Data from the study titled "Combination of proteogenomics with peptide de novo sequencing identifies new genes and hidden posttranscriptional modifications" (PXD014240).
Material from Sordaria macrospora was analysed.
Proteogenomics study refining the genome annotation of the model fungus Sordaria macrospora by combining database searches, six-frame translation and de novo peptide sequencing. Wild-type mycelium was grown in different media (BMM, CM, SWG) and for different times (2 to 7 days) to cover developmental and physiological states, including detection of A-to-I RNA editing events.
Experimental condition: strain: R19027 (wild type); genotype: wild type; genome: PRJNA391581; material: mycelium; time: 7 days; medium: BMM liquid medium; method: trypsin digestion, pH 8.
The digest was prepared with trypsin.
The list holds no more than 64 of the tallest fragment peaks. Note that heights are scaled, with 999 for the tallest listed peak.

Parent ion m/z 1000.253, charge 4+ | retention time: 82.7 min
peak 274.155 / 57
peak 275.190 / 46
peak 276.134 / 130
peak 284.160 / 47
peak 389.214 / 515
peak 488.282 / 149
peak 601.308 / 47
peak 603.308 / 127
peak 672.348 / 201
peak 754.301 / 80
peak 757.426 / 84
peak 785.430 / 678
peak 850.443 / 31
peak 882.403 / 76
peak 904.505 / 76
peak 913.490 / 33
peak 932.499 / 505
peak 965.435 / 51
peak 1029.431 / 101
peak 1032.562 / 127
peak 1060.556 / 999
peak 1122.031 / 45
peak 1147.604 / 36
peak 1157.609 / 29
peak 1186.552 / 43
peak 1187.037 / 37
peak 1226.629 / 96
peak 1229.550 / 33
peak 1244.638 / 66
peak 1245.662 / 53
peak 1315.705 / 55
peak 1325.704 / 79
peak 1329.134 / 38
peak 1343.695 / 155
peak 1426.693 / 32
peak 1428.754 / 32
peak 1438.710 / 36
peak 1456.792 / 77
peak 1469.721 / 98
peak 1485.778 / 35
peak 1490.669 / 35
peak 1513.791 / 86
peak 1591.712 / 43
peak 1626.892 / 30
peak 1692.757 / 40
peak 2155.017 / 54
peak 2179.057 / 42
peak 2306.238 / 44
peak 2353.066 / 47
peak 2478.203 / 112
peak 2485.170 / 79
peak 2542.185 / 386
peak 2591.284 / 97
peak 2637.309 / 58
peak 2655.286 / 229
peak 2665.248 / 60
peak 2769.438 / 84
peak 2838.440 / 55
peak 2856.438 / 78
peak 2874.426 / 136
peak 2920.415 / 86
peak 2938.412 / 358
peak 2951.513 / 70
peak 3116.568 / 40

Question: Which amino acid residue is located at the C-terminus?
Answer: Arginine, R.

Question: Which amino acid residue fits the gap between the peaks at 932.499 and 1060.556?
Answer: Taking the difference yields 128.057, in agreement with glutamine (Q), residue mass 128.059.

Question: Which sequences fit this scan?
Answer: FRAPEALFQPSVLGLESGGIHVTTFNSIM[Oxidation]KC[Trioxidation]DVDVR
Estimated confidence: probable

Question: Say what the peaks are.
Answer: b9 1060.556; b7 785.430; y3 389.214; b8 932.499; y23 2542.185; y27 2938.412; y24 2655.286; b6 672.348; b12 1343.695; y4 488.282; y27-CH4SO 2874.426; internal FQ 276.134; y5 603.308; a9 1032.562; y23-CH4SO 2478.203; y8 1029.431; y27(2+) 1469.721; y24-CH4SO 2591.284; b11-H2O 1226.629; y27-H2O 2920.415; b14 1513.791; b26 2769.438; y6 754.301; y22 2485.170; b12-H2O 1325.704; b27 2856.438; b13 1456.792; y7 882.403; a8 904.505; b28-H2O 2951.513; b11 1244.638; b27-H2O 2838.440; b24-H2O(2+) 1245.662; y8-CH4SO 965.435; b5 601.308; internal PSV 284.160; y20(2+) 1122.031; b22 2306.238; y13 1591.712; y21(2+) 1186.552; y20-CH4SO 2179.057; y14 1692.757; b29 3116.568; y12 1490.669; b17-NH3(2+) 913.490; y10 1229.550; b27(2+) 1428.754; b15 1626.892; b10 1157.609

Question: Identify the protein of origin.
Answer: Actin (SMACR_04416, A0A8S8ZT67), residues 255 to 290; it is shared, with other genes numbering 1.

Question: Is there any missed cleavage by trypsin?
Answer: Cleavage was missed after R2 and K30, for a total of 2.

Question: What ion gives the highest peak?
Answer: Identity of m/z 1060.556: b9 - the first 9 residues (FRAPEALFQ), charge 1+.

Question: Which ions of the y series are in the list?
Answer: y3, y4, y5, y6, y7, y8, y10, y12, y13, y14, y20, y21, y22, y23, y24 and y27.